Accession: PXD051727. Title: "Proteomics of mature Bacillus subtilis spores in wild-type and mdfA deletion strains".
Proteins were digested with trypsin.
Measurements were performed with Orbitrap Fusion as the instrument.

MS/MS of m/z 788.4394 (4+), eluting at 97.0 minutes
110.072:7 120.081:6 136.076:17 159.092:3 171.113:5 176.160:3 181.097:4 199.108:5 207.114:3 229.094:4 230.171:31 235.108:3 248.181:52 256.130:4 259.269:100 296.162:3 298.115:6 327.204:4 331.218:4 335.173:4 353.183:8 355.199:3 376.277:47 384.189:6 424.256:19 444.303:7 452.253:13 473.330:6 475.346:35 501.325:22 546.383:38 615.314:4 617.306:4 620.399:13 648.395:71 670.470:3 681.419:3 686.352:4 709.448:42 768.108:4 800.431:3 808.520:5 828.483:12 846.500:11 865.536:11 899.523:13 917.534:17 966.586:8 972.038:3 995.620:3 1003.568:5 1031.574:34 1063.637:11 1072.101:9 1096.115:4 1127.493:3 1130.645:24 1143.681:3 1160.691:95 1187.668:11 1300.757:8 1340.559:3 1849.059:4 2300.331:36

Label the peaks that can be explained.
  376.277 y1
  475.346 y2
  546.383 y3
  709.448 y4
  808.520 y5
  865.536 y6
  966.586 y7
  1063.637 y8
  1160.691 y9
  331.218 b1
  444.303 b2
  501.325 b3
  648.395 b4
  846.500 b6
  917.534 b7
  1031.574 b8
  1130.645 b9
  1187.668 b10
  1300.757 b11
  828.483 b6-H2O
  899.523 b7-H2O
  473.330 a3
  620.399 a4
  171.113 IG internal
  181.097 PT-H2O internal
  199.108 PT internal
  207.114 YA-CO internal
  229.094 NN internal
  235.108 YA internal
  256.130 PTG internal
  296.162 PPT internal
  353.183 PPTG internal
  355.199 PTGV internal
  384.189 PTAN internal
  452.253 PPTGV internal
  615.314 PPTGVY internal
  120.081 Imm-F
  136.076 Imm-Y
  230.171 cleaved tag

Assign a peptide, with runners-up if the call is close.
1) [TMT6plex]-TIGFPTANVGLNNSYIVPPTGVYAVK[TMT6plex], probable, 90%

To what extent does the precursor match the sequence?
The mass error is -7.8 ppm, as the calculated m/z is 788.4455.

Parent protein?
Bifunctional riboflavin kinase/FMN adenylyltransferase (ribC, P54575), residues 205 to 230.

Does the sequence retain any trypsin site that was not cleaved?
Zero missed sites.